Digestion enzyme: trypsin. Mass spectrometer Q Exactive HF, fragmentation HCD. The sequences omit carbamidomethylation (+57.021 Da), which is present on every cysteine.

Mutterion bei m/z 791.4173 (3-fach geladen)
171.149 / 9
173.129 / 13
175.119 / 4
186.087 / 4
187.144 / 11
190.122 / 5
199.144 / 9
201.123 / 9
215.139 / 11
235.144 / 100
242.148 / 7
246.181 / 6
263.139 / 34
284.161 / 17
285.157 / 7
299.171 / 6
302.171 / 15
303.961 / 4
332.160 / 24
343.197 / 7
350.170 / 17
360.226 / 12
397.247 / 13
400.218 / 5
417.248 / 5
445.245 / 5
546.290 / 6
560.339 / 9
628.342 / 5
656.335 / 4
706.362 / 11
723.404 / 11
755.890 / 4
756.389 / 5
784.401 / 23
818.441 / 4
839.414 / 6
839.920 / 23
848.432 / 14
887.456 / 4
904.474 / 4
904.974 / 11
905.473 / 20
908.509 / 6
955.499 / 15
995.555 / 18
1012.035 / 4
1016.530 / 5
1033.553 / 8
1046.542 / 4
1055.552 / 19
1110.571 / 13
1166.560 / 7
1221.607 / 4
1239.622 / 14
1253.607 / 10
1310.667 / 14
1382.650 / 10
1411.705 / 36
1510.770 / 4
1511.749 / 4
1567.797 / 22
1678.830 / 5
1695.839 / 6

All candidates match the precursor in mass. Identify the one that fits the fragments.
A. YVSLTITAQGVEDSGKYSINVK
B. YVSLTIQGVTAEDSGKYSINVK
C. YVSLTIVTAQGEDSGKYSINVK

Option B: YVSLTIQGVTAEDSGKYSINVK. Matching the b and y ions to the spectrum gives 16 for A, 23 for B and 16 for C.

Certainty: 99%
Peak annotations: 173.13 = SL-CO internal, 186.09 = QG internal, 187.14 = LT-CO internal, 201.12 = SL internal, 215.14 = LT internal, 235.14 = a2, 242.15 = IQ internal, 246.18 = y2, 263.14 = b2, 284.16 = SLT-H2O internal, 285.16 = QGV internal, 299.17 = IQG internal, 302.17 = SLT internal, 332.16 = b3-H2O, 343.20 = y3-NH3, 350.17 = b3, 360.23 = y3, 400.22 = TIQG internal, 417.25 = y7-H2O 2+, 445.25 = b4-H2O, 546.29 = b5-H2O, 560.34 = y5, 706.36 = y13 2+, 723.40 = y6, 755.89 = y14 2+, 756.39 = y14 2+ 13C, 784.40 = y15 2+, 839.41 = y16-H2O 2+, 839.92 = y16-NH3 2+, 848.43 = y16 2+, 904.97 = y17 2+, 905.47 = y17 2+ 13C, 908.51 = y8, 955.50 = y18 2+, 995.56 = y9, 1012.04 = y19 2+, 1046.54 = y20-H2O 2+, 1055.55 = y20 2+, 1110.57 = y10, 1221.61 = y11-H2O, 1239.62 = y11, 1310.67 = y12, 1411.71 = y13, 1510.77 = y14, 1567.80 = y15, 1678.83 = y16-NH3, 1695.84 = y16